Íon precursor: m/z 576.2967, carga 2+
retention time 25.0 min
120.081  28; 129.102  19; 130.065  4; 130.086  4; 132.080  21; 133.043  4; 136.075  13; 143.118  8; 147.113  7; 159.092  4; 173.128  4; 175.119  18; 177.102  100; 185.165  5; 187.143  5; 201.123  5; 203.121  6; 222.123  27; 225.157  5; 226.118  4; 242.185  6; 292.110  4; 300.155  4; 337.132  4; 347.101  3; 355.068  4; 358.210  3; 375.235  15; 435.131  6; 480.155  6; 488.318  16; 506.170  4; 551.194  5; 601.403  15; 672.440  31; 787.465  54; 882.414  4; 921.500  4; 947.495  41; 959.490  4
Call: [+57.0215]-FC[+57.0215]DALISIR
Match probability: 0.90
Other possibilities: -
Calculated monoisotopic mass: 1150.5805 Da | Mass error: -1.4 ppm | Bonds covered: 7 of 8 | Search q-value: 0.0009 | Observed mass: 1150.579 Da | Residues the ladder does not order: S7-I8
Matched peaks:
120.081,F immonium
133.043,C(cam) immonium
173.128,internal-IS-CO
175.119,y1
177.102,a1
201.123,internal-IS
300.155,internal-DAL
337.132,a2
347.101,internal-C[+57.0215]DA
358.210,y3-NH3
375.235,y3
480.155,b3
488.318,y4
551.194,b4
601.403,y5
672.440,y6
787.465,y7
947.495,y8

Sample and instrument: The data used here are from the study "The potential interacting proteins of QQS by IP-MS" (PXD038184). The sample under study is from Arabidopsis thaliana. Sample details: material: anthers; time: flower stage 12-15; extract: immunoprecipitate. Digest: trypsin. Tandem mass spectra were obtained on LTQ by means of HCD fragmentation.